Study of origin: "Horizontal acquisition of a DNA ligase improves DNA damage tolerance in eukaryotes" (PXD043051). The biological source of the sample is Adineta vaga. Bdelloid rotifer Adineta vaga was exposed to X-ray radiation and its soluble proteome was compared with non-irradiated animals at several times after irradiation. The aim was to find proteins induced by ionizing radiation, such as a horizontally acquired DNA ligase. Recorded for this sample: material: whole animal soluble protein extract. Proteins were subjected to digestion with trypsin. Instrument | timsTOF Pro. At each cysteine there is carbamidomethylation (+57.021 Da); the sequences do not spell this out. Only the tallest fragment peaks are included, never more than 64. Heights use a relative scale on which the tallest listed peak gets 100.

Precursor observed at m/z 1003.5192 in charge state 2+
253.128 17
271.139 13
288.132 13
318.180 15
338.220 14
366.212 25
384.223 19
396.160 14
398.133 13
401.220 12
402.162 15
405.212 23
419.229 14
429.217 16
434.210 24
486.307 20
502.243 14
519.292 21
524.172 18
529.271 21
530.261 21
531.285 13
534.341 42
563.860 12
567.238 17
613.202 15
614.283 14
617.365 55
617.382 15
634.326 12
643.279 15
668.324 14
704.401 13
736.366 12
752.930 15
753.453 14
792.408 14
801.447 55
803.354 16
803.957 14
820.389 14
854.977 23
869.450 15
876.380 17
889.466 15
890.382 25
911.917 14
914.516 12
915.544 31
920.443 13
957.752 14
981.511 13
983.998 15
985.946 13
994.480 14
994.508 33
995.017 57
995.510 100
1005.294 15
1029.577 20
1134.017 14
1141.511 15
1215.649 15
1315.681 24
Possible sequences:
1) QAAIYSGTDANLPSPPYIK (90%)
Share of listed intensity explained: 39%; Bond coverage: 6 of 18; Observed mass: 2005.024 Da; Residues the ladder does not order: Q1-A3, Y5-G7, T8-L12, P15-K19
Fragment matches:
y(5)	617.365
y(6)	704.401
y(7)	801.447
y(12)	1315.681
b(3)	271.139
b(4)	384.223
b(3)-H2O	253.128
b(4)-H2O	366.212
b(5)-H2O	529.271
b(5)-NH3	530.261
b(9)-NH3	890.382
p-H2O 2+	994.508
int TDAN	402.162
int AAIY	419.229
p-H2O 2+ M+1	995.017
p-H2O 2+ M+2	995.510